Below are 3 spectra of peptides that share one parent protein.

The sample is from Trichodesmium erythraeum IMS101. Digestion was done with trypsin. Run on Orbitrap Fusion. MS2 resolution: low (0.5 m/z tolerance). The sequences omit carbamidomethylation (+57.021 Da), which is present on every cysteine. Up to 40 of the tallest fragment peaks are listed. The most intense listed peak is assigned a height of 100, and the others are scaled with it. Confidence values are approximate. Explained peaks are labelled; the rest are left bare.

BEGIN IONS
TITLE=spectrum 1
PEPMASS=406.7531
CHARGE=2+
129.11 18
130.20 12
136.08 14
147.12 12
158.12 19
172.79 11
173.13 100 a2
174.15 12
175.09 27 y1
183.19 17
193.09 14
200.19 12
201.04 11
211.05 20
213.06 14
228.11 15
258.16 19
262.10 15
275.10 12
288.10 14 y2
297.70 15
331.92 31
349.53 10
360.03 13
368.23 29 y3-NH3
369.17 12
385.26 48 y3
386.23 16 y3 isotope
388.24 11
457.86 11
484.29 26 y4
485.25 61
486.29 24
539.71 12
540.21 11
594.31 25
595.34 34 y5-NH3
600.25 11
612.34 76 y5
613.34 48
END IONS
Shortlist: {"SIQVPLR": "confident, 98%"}

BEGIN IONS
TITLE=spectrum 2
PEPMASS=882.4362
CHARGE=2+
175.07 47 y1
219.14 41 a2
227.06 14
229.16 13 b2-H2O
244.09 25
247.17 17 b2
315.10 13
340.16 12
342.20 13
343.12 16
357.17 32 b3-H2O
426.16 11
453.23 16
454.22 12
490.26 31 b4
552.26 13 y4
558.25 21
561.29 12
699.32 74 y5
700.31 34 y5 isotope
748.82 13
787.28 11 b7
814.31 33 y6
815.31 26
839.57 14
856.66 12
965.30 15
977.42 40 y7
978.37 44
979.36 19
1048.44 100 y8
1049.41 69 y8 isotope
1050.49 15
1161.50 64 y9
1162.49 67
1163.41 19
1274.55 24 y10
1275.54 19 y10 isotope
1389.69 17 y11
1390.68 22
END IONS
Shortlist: {"FVQDLLAYDFYVDR": "confident, 99%"}

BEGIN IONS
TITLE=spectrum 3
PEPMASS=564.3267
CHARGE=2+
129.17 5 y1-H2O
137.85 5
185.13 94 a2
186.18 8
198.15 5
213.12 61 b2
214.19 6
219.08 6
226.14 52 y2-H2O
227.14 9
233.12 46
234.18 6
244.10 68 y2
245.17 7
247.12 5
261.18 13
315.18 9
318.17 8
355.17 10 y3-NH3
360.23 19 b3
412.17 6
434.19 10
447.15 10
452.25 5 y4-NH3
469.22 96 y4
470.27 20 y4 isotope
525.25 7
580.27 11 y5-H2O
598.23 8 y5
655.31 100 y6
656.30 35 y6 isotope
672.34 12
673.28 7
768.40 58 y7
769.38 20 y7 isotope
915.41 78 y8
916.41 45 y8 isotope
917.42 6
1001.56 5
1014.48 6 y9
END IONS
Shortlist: {"LVFLGEPQPK": "confident, 99%"}

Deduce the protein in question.
NAD(P)H dehydrogenase, subunit NdhF3 family (Tery_3853, Q10XX9).

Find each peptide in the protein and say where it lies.
LVFLGEPQPK (436-445), SIQVPLR (517-523), FVQDLLAYDFYVDR (524-537).

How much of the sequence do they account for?
Residue count: 31 covered of 614 total (5%).